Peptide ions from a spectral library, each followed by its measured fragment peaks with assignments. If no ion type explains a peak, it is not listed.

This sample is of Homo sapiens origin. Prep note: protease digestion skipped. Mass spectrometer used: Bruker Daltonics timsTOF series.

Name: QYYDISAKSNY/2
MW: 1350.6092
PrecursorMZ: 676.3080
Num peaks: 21
383.1530 5 y3+
438.1550 10 b3-NH3+
511.2470 16 y4+
552.1990 17 b4-H2O+
553.1920 37 b4-NH3+
565.2550 13 y5-NH3+
570.2130 11 b4+
582.2830 14 y5+
666.2700 11 b5-NH3+
669.3110 100 y6+
765.3790 6 y7-NH3+
782.3960 29 y7+
824.3530 8 b7-NH3+
879.4020 12 y8-H2O+
897.4290 52 y8+
951.4410 17 b8-H2O+
1039.4680 6 b9-NH3+
1042.4680 21 y9-H2O+
1060.4871 58 y9+
1153.5140 15 b10-NH3+
1170.5380 21 b10+
Posterior probability: 99%

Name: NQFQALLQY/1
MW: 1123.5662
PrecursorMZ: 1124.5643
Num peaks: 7
518.2250 17 b4+
589.2680 69 b5+
702.3500 100 b6+
735.3990 21 y6+
798.4110 17 b7-NH3+
815.4310 32 b7+
1107.5500 13 p-NH3+
Posterior probability: 99%

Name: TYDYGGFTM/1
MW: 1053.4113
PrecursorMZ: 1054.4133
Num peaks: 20
237.1200 43 a2+
278.1090 19 int YGG
336.1110 15 int DYG
380.1410 100 b3+
442.1630 33 int YDY
494.1980 18 y5-H2O+
512.2020 35 y5+
515.2010 24 a4+
543.2040 29 b4+
582.2140 34 b5-H2O+
629.2590 23 a6+
639.2350 56 b6-H2O+
657.2490 73 b6+
675.2740 41 y6+
772.2900 26 y7-H2O+
776.3150 66 a7+
786.3050 84 b7-H2O+
804.3170 70 b7+
887.3580 21 b8-H2O+
1036.3979 39 p-H2O+
Posterior probability: 99%

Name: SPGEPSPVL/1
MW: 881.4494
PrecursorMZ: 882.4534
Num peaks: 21
284.1180 5 int PGE
328.2190 25 y3+
343.1570 8 a4+
371.1550 17 b4+
381.2130 13 int PSPV
415.2490 14 y4+
440.2070 7 a5+
468.1960 18 b5+
494.2960 9 y5-H2O+
512.3030 100 y5+
537.2310 11 b6-H2O+
555.2340 44 b6+
634.2670 4 b7-H2O+
641.3440 6 y6+
680.3610 5 y7-H2O+
698.3730 19 y7+
723.3590 5 a8+
751.3590 39 b8+
777.3950 4 y8-H2O+
795.4160 25 y8+
864.4470 24 p-H2O+
Posterior probability: 99%

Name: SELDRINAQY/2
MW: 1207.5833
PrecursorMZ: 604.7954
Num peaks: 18
450.2320 9 b8++
495.2120 10 y4+
499.2630 5 int DRIN
601.2910 20 b5+
686.3720 17 a6+
714.3730 40 b6+
764.3910 11 y6+
800.4220 6 a7+
828.4150 65 b7+
862.3990 26 y7-NH3+
871.4580 54 a8+
879.4300 21 y7+
899.4500 100 b8+
975.4790 47 y8-NH3+
992.5120 59 y8+
999.5020 8 a9+
1010.4890 4 b9-NH3+
1027.5100 83 b9+
Posterior probability: 99%